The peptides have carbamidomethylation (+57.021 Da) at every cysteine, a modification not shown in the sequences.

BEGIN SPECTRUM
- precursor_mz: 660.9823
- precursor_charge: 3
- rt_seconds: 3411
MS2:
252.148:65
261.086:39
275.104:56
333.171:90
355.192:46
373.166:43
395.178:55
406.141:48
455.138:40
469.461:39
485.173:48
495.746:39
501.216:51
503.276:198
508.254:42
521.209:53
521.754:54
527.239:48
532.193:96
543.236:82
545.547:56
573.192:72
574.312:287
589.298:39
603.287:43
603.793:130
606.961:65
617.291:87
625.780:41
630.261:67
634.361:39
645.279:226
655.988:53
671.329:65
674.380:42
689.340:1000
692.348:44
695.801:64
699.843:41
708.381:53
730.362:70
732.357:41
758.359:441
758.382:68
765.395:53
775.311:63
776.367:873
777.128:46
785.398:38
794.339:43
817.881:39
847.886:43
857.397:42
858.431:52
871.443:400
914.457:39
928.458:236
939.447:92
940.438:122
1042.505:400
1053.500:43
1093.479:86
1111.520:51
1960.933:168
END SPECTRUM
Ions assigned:
333.171 → y_3
503.276 → y_5
252.148 → y_5 2+
574.312 → y_6
689.340 → y_7
776.367 → y_8
939.447 → y_9
1053.500 → y_10
527.239 → y_10 2+
532.193 → b_4
645.279 → b_5
758.359 → b_6
871.443 → b_7
928.458 → b_8
1042.505 → b_9
521.754 → b_9 2+
603.287 → b_10 2+
671.329 → y_7-H2O
1093.479 → y_11-NH3
603.793 → y_12-NH3 2+
785.398 → y_15-NH3 2+
695.801 → b_12-NH3 2+
730.362 → a_6
373.166 → internal-SDAV
Rank 1: AYCHILLGNYSDAVADAK
Certainty: very high, 99%
Mods: only the fixed ones
Calculated monoisotopic mass: 1979.9411 Da
Precursor mass error: -8.1 ppm
Matched intensity: 70%
Bonds covered: 11 of 17
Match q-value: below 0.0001
Residues whose order the peaks leave open: A1-H4, V14-A15, D16-K18

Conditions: The sample material stems from Bos taurus. Sample details: strain: Holstein (donor dams); material: pooled embryos; setting: developed in vivo; time: blastocyst. The digest was prepared with trypsin. For these measurements the instrument was timsTOF Pro.